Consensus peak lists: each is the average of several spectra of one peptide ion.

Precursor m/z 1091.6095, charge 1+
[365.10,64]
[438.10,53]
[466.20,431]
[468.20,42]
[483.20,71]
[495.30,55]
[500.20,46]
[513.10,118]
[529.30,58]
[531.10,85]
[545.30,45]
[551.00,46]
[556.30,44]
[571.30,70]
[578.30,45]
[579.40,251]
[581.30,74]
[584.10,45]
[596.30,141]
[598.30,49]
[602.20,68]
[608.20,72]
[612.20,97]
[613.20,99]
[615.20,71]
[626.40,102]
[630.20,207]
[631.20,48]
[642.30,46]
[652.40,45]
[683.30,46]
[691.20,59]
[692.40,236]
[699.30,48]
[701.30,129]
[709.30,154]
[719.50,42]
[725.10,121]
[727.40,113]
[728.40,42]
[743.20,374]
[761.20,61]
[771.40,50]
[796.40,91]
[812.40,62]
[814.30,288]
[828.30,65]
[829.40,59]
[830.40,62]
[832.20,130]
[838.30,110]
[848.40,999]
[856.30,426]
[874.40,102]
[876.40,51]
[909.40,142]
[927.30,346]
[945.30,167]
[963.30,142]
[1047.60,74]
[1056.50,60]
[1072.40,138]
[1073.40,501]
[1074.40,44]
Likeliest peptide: GADGVLITFAK
Reliability: 0.99
Molecular formula: C50H82N12O15
Calculated monoisotopic mass: 1090.6023 Da
Explained intensity: 50%
From protein: Bifunctional (p)ppGpp synthase/hydrolase SpoT (spoT, P0AG24)
Order taken from the database: G1-A2, G4-V5
Peak labels:
ion	m/z
y4	466.20
y5	579.40
y6	692.40
y8	848.40
y9	963.30
b6	513.10
b7	626.40
b8	727.40
b9	874.40
b10	945.30
b8-H2O	709.30
b9-H2O	856.30
b10-H2O	927.30
precursor-H2O	1073.40
b8 13C	728.40

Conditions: The specimen is from Escherichia coli. MS2 fragmentation method: CID. Expect fragment mass errors of up to 0.5 m/z.